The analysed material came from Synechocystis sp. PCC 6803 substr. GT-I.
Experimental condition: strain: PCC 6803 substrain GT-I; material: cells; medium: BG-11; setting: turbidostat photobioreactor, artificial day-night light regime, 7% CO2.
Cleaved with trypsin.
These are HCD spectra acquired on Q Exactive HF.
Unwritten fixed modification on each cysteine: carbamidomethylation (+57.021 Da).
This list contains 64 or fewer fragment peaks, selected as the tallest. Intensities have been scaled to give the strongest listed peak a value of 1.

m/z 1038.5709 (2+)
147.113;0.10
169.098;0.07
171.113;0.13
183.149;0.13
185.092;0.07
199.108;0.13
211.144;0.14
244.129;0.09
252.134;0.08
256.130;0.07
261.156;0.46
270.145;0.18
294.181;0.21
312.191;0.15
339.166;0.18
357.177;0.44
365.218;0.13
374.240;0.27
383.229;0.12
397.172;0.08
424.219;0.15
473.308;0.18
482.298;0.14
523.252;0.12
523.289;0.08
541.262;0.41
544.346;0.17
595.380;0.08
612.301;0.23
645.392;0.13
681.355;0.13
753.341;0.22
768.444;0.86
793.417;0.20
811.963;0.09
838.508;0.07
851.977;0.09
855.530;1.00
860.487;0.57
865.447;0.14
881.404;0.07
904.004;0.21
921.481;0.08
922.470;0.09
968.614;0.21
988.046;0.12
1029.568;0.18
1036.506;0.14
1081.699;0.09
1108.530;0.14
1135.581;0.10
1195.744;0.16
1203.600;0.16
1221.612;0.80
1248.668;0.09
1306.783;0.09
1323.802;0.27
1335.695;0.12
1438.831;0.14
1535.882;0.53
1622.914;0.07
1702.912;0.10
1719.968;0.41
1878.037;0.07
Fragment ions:
- y1+, 147.113
- y2+, 261.156
- y3+, 374.240
- y4+, 473.308
- y5+, 544.346
- y6+, 645.392
- y8+, 855.530
- y9+, 968.614
- y10+, 1081.699
- y11+, 1195.744
- y12+, 1323.802
- y13+, 1438.831
- y14+, 1535.882
- y14++, 768.444
- y15+, 1622.914
- y15++, 811.963
- y16+, 1719.968
- y16++, 860.487
- y17++, 904.004
- y18+, 1878.037
- y19++, 988.046
- b2+, 199.108
- b3+, 270.145
- b4+, 357.177
- b6+, 541.262
- b8+, 753.341
- b9+, 881.404
- b11+, 1108.530
- b12+, 1221.612
- b17+, 1702.912
- y2-NH3+, 244.129
- y8-NH3+, 838.508
- y12-NH3+, 1306.783
- y16-NH3++, 851.977
- b3-H2O+, 252.134
- b4-H2O+, 339.166
- b6-H2O+, 523.252
- b12-H2O+, 1203.600
- a2+, 171.113
- parent-H2O++, 1029.568
- PA internal, 169.098
- LP-CO internal, 183.149
- SP internal, 185.092
- LP internal, 211.144
- PAS internal, 256.130
- PLT-H2O internal, 294.181
- PLT internal, 312.191
- PLTA internal, 383.229
- PSPN[Deamidated] internal, 397.172
- PLTAV internal, 482.298
- PLTAVI internal, 595.380
- PN[Deamidated]QNLL internal, 681.355
Peptide call: TPASPSPN[Deamidated]QNLLPLTAVINK
Confidence: 0.99
Close rivals: none
Modifications: deamidation on N8; Formula: C92H154N24O30; Precursor error: +0.5 ppm; Bonds covered: 18 of 19; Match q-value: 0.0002; Organism: Synechocystis sp.